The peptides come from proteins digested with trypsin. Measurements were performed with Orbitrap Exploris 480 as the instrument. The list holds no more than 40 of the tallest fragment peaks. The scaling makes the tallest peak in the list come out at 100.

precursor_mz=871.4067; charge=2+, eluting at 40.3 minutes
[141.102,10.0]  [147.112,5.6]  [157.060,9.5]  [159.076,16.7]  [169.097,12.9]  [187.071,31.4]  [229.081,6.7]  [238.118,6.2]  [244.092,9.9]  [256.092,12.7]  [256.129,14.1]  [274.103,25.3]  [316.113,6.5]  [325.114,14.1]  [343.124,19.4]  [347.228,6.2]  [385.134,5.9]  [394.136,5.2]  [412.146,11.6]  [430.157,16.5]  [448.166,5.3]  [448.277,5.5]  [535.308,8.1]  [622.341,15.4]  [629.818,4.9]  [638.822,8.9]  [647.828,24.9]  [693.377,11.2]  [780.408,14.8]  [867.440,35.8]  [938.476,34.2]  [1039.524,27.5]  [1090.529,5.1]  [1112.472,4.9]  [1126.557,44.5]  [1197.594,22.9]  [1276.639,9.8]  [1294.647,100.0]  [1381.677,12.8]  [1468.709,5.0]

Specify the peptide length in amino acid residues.
Number of residues: 19.

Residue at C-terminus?
Residue: lysine (K).

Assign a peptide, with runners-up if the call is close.
#1 DASSSPASTASSASSTSLK: 99%

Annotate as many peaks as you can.
y1 147.112, y3 347.228, y4 448.277, y5 535.308, y6 622.341, y7 693.377, y8 780.408, y9 867.440, y10 938.476, y11 1039.524, y12 1126.557, y13 1197.594, y14 1294.647, y14 2+ 647.828, y15 1381.677, y16 1468.709, b2 187.071, b3 274.103, b5 448.166, y14-H2O 1276.639, y14-H2O 2+ 638.822, b3-H2O 256.092, b4-H2O 343.124, b5-H2O 430.157, a2 159.076, int. PA-CO 141.102, int. PA 169.097, int. SPA-H2O 238.118, int. SPA 256.129

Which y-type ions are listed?
y1, y3, y4, y5, y6, y7, y8, y9, y10, y11, y12, y13, y14, y15 and y16.